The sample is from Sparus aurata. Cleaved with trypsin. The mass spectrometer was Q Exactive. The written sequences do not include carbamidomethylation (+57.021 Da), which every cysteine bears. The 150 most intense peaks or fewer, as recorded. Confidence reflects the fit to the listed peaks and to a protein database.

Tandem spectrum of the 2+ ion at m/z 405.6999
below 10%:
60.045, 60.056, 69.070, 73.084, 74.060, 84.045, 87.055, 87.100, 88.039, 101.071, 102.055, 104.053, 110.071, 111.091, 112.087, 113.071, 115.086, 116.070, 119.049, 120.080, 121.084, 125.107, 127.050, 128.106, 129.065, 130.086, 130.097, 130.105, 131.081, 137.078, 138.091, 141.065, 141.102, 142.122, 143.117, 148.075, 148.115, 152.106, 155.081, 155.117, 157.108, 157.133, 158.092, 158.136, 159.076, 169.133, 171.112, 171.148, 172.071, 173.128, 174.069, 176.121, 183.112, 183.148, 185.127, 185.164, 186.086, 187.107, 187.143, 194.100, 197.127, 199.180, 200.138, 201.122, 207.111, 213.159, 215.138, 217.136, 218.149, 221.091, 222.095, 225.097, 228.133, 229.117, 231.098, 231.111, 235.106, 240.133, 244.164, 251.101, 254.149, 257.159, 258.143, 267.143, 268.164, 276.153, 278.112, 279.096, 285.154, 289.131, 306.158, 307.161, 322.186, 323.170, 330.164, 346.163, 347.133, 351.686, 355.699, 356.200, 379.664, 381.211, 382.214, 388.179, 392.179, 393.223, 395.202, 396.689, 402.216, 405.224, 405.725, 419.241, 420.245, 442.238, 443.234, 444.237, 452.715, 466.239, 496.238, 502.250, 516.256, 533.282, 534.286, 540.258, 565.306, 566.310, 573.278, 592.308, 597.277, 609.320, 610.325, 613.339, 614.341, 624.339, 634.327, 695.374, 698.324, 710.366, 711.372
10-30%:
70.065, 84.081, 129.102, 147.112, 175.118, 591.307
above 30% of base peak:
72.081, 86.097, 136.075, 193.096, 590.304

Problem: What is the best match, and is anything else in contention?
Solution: {"GYGNIMR": "almost certain, 98%"}

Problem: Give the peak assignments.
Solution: Imm-L/I 86.097, a2 193.096, Imm-Y 136.075, y5 590.304, y1 175.118, y5 M+1 591.307, y4 533.282, b2 221.091, y2 306.158, a2 M+1 194.100, Imm-Y M+1 137.078, Imm-L/I M+1 87.100, y2-NH3 289.131, y3 419.241, internal GN 172.071, internal GNI 285.154, Imm-M 104.053, y1-NH3 158.092, Imm-R-NH3 112.087, internal NI-CO 200.138, y5-NH3 573.278, Imm-N 87.055, y4 M+1 534.286, y4-NH3 516.256, internal NI 228.133, y5 M+2 592.308, b3 278.112, y1-H2O 157.108, b2 M+1 222.095, y1 M+1 176.121, y3-NH3 402.216, parent-H2O^2 396.689, y2 M+1 307.161, y3 M+1 420.245, y4^2 267.143